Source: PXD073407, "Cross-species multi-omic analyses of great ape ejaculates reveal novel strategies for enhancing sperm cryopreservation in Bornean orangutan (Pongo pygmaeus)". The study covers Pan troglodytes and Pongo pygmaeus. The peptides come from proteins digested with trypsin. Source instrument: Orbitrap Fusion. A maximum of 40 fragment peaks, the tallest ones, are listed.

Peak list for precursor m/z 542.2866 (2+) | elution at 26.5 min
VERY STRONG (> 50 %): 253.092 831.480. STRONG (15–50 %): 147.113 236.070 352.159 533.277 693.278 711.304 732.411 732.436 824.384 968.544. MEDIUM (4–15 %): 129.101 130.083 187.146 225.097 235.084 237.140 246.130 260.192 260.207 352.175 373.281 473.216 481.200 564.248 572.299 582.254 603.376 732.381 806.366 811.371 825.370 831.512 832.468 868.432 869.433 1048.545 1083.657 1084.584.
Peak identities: 147.113 -> y_1 +K; 260.192 -> y_2 +L; 373.281 -> y_3 +L; 603.376 -> y_5 +TE; 732.411 -> y_6 +E; 831.480 -> y_7 +V; 968.544 -> y_8 +H; 253.092 -> b_2 +DH; 352.159 -> b_3 +V; 481.200 -> b_4 +E; 582.254 -> b_5 +T; 711.304 -> b_6 +E; 824.384 -> b_7 +L; 129.101 -> y_1-H2O; 235.084 -> b_2-H2O; 564.248 -> b_5-H2O; 693.278 -> b_6-H2O; 806.366 -> b_7-H2O; 225.097 -> a_2; 533.277 -> precursor-H2O^2
Likeliest peptide: DHVETELLK 99%
PTMs: none | Elemental formula: C47H78N12O17 | Theoretical neutral mass: 1082.5608 Da | Mass error: -2.0 ppm | Matched intensity: 72% | Backbone bonds with an ion: 8 of 8 | Residues whose order the peaks leave open: none